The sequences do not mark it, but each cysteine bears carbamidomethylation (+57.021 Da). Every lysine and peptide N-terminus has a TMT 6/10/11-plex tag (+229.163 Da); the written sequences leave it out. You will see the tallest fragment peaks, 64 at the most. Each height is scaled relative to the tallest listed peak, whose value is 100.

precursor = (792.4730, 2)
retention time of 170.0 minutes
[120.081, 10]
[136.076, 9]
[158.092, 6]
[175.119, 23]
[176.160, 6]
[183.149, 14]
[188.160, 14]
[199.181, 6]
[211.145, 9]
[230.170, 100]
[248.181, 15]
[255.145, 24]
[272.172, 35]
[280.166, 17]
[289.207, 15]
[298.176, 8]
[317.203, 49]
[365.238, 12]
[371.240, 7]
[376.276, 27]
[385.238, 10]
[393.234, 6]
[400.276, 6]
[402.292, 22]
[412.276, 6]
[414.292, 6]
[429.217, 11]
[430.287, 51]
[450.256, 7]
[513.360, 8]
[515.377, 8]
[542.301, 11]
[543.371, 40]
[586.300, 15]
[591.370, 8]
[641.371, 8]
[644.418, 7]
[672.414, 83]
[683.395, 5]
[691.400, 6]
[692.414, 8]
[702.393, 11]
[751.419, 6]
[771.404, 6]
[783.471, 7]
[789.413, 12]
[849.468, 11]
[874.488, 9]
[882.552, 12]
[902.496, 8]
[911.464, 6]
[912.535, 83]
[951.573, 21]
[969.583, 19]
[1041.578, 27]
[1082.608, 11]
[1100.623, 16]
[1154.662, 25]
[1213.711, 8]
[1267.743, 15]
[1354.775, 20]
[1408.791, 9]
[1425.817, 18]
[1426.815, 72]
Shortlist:
- SLIEPISMIVPR [secure]
Calculated mass: 1582.9319 Da
Precursor error: -0.3 ppm
Explained intensity: 69%
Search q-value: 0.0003
Peak labels: {"y1-NH3": 158.092, "y1": 175.119, "int PI-CO": 183.149, "int PI": 211.145, "cleaved tag": 230.170, "y2-NH3": 255.145, "y2": 272.172, "int PIS-H2O": 280.166, "a1": 289.207, "int PIS": 298.176, "b1": 317.203, "y3": 371.240, "a2": 402.292, "b2-H2O": 412.276, "int PISM": 429.217, "b2": 430.287, "a3": 515.377, "int PISMI": 542.301, "b3": 543.371, "int PISMIV": 641.371, "a4": 644.418, "b4": 672.414, "y6": 702.393, "precursor-H2O²⁺": 783.471, "b6": 882.552, "y8": 912.535, "b7-H2O": 951.573, "b7": 969.583, "y9": 1041.578, "b8-H2O": 1082.608, "b8": 1100.623, "y10": 1154.662, "b9": 1213.711, "y11": 1267.743}

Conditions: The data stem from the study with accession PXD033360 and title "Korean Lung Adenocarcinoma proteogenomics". The biological material was derived from Homo sapiens. Experimental condition: material: lung tissue; clinical group: never-smoker lung adenocarcinoma without EGFR or ALK alteration; extract: tryptic peptides, high-pH reversed-phase fraction, global proteome; fraction: 23. The peptides result from digestion with trypsin. Setup: Q Exactive, HCD.